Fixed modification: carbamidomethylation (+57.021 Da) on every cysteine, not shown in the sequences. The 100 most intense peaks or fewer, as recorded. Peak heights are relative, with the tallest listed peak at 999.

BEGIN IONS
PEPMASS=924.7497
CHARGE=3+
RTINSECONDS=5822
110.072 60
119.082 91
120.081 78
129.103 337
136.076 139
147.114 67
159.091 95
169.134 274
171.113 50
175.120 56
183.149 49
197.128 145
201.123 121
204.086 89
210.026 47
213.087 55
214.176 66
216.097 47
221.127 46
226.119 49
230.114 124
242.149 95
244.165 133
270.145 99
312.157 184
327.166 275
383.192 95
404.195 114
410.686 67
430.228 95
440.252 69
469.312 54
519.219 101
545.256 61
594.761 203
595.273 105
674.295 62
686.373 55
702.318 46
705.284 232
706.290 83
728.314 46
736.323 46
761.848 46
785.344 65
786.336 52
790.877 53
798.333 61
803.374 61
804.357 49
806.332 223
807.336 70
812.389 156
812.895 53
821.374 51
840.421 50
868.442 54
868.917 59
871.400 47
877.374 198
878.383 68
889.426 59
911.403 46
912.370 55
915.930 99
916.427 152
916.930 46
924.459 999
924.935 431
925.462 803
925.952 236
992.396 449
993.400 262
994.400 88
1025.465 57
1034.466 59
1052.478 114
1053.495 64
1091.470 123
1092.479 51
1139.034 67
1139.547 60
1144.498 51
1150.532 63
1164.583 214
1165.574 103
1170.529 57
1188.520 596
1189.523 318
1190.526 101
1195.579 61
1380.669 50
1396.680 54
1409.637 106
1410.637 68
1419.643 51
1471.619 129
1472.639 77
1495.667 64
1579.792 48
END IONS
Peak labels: 147.11 [y1], 244.17 [y2], 404.20 [y3], 519.22 [y4], 705.28 [y6], 806.33 [y7], 877.37 [y8], 992.40 [y9], 1091.47 [y10], 1188.52 [y11], 594.76 [y11(2+)], 674.30 [b7], 821.37 [b8], 1471.62 [b13], 736.32 [b13(2+)], 1034.47 [b19(2+)], 129.10 [y1-H2O], 1170.53 [y11-H2O], 803.37 [b8-H2O], 804.36 [b8-NH3], 1025.47 [b19-H2O(2+)], 230.11 [internal-ATG], 312.16 [internal-PVD], 383.19 [internal-PVDA], 120.08 [immonium F], 136.08 [immonium Y], 706.29 [y6+i], 807.34 [y7+i], 878.38 [y8+i], 993.40 [y9+i], 994.40 [y9+2i], 1092.48 [y10+i], 1189.52 [y11+i], 1190.53 [y11+2i]
Interpretation: SSNTGINFDKYEDIPVDATGEDCPK
ID confidence: very high
Intensity explained: 41% | Bonds covered: 13 of 24 | Neutral mass: 2771.227 Da | Order not shown by the fragments: S1-N7, D9-D13, G20-E21

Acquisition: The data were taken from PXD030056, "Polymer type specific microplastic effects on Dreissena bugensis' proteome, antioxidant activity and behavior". The sample under study is from Dreissena rostriformis bugensis. Quagga mussels (Dreissena bugensis) were exposed for nine days to microplastic particles of polyamide, polyethylene terephthalate, polystyrene or polylactic acid, or to ground mussel shell as a natural particle control. Behaviour, antioxidant enzyme activity and the digestive gland proteome were compared between exposure groups. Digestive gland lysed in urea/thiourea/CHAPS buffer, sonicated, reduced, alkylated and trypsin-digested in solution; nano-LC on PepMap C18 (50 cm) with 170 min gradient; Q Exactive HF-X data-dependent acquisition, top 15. Sample conditions: material: digestive gland. enzyme=trypsin. Acquisition instrument: Q Exactive HF-X.